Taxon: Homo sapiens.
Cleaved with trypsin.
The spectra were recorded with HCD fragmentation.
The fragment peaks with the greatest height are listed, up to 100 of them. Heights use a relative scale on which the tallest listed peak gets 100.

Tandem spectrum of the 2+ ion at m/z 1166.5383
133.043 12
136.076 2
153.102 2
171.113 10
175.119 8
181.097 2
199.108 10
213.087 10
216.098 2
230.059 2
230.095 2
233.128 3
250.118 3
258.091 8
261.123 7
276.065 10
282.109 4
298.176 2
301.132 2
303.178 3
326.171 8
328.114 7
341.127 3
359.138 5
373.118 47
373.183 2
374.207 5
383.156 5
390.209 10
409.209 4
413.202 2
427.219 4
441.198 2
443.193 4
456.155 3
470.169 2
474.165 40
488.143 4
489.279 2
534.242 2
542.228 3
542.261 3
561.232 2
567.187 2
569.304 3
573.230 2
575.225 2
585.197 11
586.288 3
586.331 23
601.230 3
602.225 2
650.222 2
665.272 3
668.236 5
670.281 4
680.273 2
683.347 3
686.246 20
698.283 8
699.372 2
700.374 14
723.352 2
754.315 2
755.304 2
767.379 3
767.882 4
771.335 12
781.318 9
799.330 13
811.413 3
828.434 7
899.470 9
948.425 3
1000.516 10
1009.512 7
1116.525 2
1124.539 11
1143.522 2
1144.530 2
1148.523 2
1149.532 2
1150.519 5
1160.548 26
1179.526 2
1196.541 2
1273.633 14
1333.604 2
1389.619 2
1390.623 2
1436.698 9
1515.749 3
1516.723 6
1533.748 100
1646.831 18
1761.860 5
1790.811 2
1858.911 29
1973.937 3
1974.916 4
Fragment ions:
1533.748 → y13
373.118 → internal PC[+57.0215]D
474.165 → b4
1858.911 → y16
1160.548 → y10
586.331 → y5
686.246 → b6
1646.831 → y14
1273.633 → y11
700.374 → y6
799.330 → b7
771.335 → a7
133.043 → immonium C(cam)
585.197 → internal PC[+57.0215]DPD
171.113 → a2
276.065 → internal C[+57.0215]D
1000.516 → y9
390.209 → y3
199.108 → b2
213.087 → internal DP
899.470 → y8
781.318 → b7-H2O
1436.698 → y12
258.091 → internal PC[+57.0215]
326.171 → internal PDL
698.283 → internal PC[+57.0215]DPDL
175.119 → y1
828.434 → y7
328.114 → internal DPD
261.123 → internal PY
1516.723 → y13-NH3
668.236 → b6-H2O
1761.860 → y15
359.138 → b3
374.207 → internal LPY
767.882 → y13 2+ 13C
488.143 → internal C[+57.0215]DPD
456.155 → b4-H2O
683.347 → y6-NH3
569.304 → y5-NH3
1973.937 → y17
233.128 → internal PY-CO
303.178 → y2
767.379 → y13 2+
341.127 → b3-H2O
1515.749 → y13-H2O
586.288 → internal PDLPY
811.413 → y7-NH3
441.198 → internal DPDL
230.095 → internal PC[+57.0215]-CO
699.372 → internal PDLPYI
1144.530 → y10-NH3 13C
1143.522 → y10-NH3
534.242 → internal PYIC[+57.0215]
470.169 → internal PC[+57.0215]DP
489.279 → y4
136.076 → immonium Y
373.183 → y3-NH3
216.098 → internal SQ
181.097 → b2-H2O
Match: TPC[+57.0215]DPDLPYIC[+57.0215]TAQNPVSQR
Reliability: very high, 99%
PTMs: carbamidomethylation on C3 and carbamidomethylation on C11; Chemical formula: C98H154N28O34S2; Error: -0.1 ppm; Share of listed intensity explained: 84%; Taxon: Homo sapiens; Stretches of unproven order: T1-P2